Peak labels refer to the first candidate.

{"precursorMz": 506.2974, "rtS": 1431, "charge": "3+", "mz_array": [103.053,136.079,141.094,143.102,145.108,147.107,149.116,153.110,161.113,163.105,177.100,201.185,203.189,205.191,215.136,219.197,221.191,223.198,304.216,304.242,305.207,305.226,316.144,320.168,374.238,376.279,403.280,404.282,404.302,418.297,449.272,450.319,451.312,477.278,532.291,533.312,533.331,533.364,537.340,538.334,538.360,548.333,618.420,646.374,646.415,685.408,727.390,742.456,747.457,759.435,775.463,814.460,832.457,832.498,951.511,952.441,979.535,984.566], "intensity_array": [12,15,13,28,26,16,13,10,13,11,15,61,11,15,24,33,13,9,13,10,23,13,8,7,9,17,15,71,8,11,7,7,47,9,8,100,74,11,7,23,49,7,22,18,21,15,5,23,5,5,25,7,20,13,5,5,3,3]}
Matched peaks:
451.312 → y1
538.360 → y2
685.408 → y3
742.456 → y4
984.566 → y6
404.282 → b1
533.331 → b2
646.415 → b3
775.463 → b4
832.457 → b5
979.535 → b6
814.460 → b5-H2O
376.279 → a1
618.420 → a3
747.457 → a4
Interpretation: (itraq8)-VEIEGFSK(itraq8) [99%]
Mods: an iTRAQ 8-plex tag on the N-terminus and an iTRAQ 8-plex tag on K8 | Molecular formula: C55[13C]14H113N15[15N]2O20 | Precursor mass error: -3.6 ppm | Explained intensity: 37% | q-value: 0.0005 | Source protein: DUF4276 family protein (TEU_00070, A0A097QQW5) | Protein positions: 32-39 | Species: Thermococcus eurythermalis | Order taken from the database: none

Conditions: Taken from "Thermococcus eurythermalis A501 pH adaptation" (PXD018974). Source species: Thermococcus eurythermalis. Conditions of this sample: strain: A501; material: cells; medium: Thermococcales rich medium; time: mid-exponential phase; mixed conditions: pH 4, pH 7 (control), pH 9; genome: CP008887-CP008888. The digest was prepared with trypsin. Recorded on TripleTOF 5600.